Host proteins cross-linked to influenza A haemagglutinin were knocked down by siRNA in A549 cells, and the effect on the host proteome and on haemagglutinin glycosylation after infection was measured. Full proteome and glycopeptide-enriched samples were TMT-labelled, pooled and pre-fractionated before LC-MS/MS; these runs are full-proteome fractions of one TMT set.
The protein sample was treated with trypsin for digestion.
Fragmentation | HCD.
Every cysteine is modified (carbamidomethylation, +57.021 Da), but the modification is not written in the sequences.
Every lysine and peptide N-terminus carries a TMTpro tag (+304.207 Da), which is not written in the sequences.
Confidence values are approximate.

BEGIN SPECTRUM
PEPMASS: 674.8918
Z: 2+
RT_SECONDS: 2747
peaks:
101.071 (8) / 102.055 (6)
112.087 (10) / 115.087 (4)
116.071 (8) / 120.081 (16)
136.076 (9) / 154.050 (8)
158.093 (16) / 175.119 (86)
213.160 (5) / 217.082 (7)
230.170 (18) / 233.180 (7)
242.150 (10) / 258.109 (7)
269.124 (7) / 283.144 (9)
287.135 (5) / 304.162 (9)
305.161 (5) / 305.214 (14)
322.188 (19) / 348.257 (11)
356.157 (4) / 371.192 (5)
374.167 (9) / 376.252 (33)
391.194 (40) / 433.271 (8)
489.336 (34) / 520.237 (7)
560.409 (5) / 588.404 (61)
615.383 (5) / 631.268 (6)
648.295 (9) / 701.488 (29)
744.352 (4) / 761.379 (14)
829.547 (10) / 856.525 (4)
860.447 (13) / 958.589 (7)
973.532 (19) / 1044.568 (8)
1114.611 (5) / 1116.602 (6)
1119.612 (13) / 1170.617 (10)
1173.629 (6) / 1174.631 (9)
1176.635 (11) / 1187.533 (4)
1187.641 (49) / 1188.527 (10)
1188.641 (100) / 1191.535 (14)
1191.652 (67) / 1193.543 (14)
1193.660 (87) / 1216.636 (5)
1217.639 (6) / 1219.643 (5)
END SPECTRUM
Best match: ALVIQESER
ID confidence: 0.99
Mods: only the fixed ones | Chemical formula: C52[13C]7H102N14[15N]2O19 | Precursor mass error: +0.6 ppm | Explained intensity: 47% | Protein match: Histone-lysine N-methyltransferase EHMT2 (EHMT2, Q96KQ7) | Precursor neutral mass: 1347.769 Da
Peak assignments:
y1 175.12
b3 588.40
y3 391.19
b2 489.34
b1 376.25
b4 701.49
y8 973.53
y1-NH3 158.09
y6 761.38
whole tag 305.21
y7 860.45
a1 348.26
b5 829.55
immonium R-NH3 112.09
int IQ 242.15
y3-NH3 374.17
y5 648.30
y2 304.16
immonium Q 101.07
int QE 258.11
b6 958.59
int ES 217.08
y4 520.24
y5-NH3 631.27
immonium E 102.06
y2-NH3 287.14
int IQE 371.19
int LV 213.16
a3 560.41
y6-NH3 744.35